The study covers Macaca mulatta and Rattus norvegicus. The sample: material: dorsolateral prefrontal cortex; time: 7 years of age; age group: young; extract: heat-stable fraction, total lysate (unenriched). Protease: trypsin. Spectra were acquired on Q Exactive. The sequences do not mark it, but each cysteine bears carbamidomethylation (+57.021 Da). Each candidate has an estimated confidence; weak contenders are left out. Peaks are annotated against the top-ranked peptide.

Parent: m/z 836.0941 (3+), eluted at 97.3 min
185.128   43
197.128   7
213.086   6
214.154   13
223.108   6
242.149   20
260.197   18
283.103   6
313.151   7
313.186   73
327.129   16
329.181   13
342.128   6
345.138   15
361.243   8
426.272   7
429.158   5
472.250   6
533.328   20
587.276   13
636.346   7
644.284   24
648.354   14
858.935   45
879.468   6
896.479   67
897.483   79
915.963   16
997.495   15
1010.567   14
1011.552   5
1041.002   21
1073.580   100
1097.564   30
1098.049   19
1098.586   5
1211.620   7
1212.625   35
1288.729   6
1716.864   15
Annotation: {"260.20": "y2 +LK", "361.24": "y3 +T", "533.33": "y5 +TA", "648.35": "y6 +D", "1073.58": "y10", "1716.86": "y16", "858.94": "y16 2+", "915.96": "y17 2+ +N", "997.50": "y18 2+ +Y", "1041.00": "y19 2+ +S", "185.13": "b2 +AI", "313.19": "b3 +Q", "426.27": "b4 +L", "636.35": "y12-NH3 2+", "213.09": "int PD", "214.15": "int IQ-CO", "242.15": "int IQ", "313.15": "int PNT", "327.13": "int NPD", "329.18": "int QLS", "342.13": "int PDE", "429.16": "int PDES", "644.28": "int PDESSK"}
Candidate: AIQLSYNPDESSKPNTIDTATLK 99%
Mods: none
Formula: C108H176N28O40
Calculated monoisotopic mass: 2505.2599 Da
Mass error: +0.2 ppm
Share of listed intensity explained: 61%
Bonds covered: 11 of 22
Probably mixed in: ETNLDSLPLVDTHSK/2 at m/z 834.93, with b3 345.14, y4 472.25, y5 587.28, y8 896.48, y11 1211.62